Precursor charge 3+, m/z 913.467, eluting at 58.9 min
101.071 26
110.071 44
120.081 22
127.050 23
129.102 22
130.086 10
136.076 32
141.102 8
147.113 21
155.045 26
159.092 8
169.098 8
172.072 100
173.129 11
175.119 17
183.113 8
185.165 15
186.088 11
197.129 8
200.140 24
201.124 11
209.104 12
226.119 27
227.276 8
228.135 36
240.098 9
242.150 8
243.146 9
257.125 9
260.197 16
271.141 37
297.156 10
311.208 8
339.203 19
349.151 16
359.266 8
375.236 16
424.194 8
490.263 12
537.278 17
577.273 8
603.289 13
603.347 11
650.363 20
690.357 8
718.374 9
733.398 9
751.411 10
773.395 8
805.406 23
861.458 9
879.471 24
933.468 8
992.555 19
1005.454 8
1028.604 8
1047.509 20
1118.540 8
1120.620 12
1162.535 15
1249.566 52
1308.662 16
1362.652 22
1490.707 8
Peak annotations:
imm Q	101.071
imm H	110.071
y1	175.119
b2	209.104
y3	375.236
b4	424.194
y4	490.263
b5	537.278
y5	603.347
b6	650.363
y6	718.374
b7-H2O	733.398
b7	751.411
y7	805.406
b8-H2O	861.458
b8	879.471
y8	933.468
b9	992.555
y9	1047.509
b10	1120.620
y10	1162.535
y11	1249.566
y12	1362.652
y13	1490.707
Rank 1: AHSQLLTQLQQQLSDNQSDIDSLR
Estimated probability: 0.99
Other candidates: none close
Modified residues: none
Elemental formula: C113H188N36O43
Bonds covered: 20 of 23
Observed mass: 2737.379 Da
Peptide ends: one end was not made by the enzyme
Order not fixed by the main ion series: A1-H2, S3-Q4, S22-L23

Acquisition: Protease for the digest: trypsin. The technique used to fragment the peptides was HCD.